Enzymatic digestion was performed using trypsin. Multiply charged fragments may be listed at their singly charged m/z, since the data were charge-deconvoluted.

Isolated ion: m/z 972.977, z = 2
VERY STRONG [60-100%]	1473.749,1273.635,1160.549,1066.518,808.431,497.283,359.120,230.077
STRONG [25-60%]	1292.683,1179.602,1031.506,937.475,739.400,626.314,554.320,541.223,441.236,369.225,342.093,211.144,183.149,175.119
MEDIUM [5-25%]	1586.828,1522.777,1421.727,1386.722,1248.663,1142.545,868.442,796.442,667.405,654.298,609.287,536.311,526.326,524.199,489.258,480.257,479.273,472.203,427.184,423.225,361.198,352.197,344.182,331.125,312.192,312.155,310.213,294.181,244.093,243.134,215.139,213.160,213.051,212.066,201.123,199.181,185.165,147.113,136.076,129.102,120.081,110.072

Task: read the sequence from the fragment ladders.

For precursor m/z 972.977 and charge 2+: neutral mass 1943.939 Da.

y ladder from the C-terminus, baseline water + proton = 19.018:
y1 175.119: +156.101 = R
y2 361.198: +186.079 = W
y3 489.258: +128.060 = Q
y4 626.314: +137.056 = H
y5 739.400: +113.086 = L/I
y6 868.442: +129.042 = E
y7 1031.506: +163.064 = Y
y8 1160.549: +129.043 = E
y9 1273.635: +113.086 = L/I
y10 1386.722: +113.087 = L/I
y11 1473.749: +87.027 = S
y12 1586.828: +113.079 = L/I
From the last y ion to the intact peptide (MH+): 358.12 = a stretch of undetermined residues

The b series goes from the N-terminus, and its starting value is a proton (1.007):
b2 230.077: +229.070 = a gap that fits D + N (order open)
b3 359.120: +129.043 = E
b4 472.203: +113.083 = L/I

Partial sequence: [229.070]ELSLLEYELHQWR. Any L could be I.

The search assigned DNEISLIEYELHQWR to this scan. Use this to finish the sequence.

Gap 229.070 -> DN (229.070)
Calculated mass 1943.938 Da; observed 1943.939 Da.

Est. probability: 99%
Ion assignments: y1 = 175.12, y2 = 361.20, y3 = 489.26, y4 = 626.31, y5 = 739.40, y6 = 868.44, y7 = 1031.51, y8 = 1160.55, y9 = 1273.64, y10 = 1386.72, y11 = 1473.75, y12 = 1586.83, b2 = 230.08, b3 = 359.12, b4 = 472.20, y4-NH3 = 609.29, y8-H2O = 1142.55, b2-H2O = 212.07, b2-NH3 = 213.05, b3-NH3 = 342.09, b5-H2O = 541.22, a3 = 331.13, int. IS = 201.12, int. EI-CO = 215.14, int. EI = 243.13, int. NE = 244.09, H immonium = 110.07, Y immonium = 136.08